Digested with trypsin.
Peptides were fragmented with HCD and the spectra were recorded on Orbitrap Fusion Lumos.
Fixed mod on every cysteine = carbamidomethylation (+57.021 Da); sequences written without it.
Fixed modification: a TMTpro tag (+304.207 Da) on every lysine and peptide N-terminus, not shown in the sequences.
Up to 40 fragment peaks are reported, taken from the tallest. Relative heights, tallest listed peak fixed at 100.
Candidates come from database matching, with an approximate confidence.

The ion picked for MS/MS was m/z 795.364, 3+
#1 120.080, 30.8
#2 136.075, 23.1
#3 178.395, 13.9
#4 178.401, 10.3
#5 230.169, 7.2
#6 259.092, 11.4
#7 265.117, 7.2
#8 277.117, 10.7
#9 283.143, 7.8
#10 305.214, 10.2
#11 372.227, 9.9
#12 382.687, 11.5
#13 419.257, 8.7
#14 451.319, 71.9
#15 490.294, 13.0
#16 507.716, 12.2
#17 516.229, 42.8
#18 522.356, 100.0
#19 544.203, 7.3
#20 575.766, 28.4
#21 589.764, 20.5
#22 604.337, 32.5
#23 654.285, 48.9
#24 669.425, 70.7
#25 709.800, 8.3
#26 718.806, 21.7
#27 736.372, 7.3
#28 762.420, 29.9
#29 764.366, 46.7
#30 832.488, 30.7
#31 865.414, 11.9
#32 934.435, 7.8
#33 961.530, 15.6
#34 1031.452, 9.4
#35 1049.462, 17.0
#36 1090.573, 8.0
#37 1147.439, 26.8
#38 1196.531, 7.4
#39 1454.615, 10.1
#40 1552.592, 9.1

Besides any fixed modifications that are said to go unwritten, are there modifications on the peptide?
Yes, it is modified: phosphorylation on S6.

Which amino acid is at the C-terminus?
K = lysine.

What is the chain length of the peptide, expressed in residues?
Peptide length = 14 residues.

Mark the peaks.
451.319: y1
522.356: y2
669.425: y3
832.488: y4
961.530: y5
1090.573: y6
419.257: b1
490.294: b2
604.337: b3
764.366: b4
865.414: b5
1147.439: b7
1552.592: b10
934.435: b6-H3PO4
1049.462: b7-H3PO4
1196.531: b8-H3PO4
1454.615: b10-H3PO4
736.372: a4
259.092: int. EE
277.117: int. FE
120.080: immonium F
136.075: immonium Y
305.214: cleaved tag

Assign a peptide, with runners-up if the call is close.
1. NANCTS(ph)DFEEYFAK (confidence 98%)

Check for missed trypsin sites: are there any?
No missed cleavages.

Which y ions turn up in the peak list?
y1, y2, y3, y4, y5 and y6.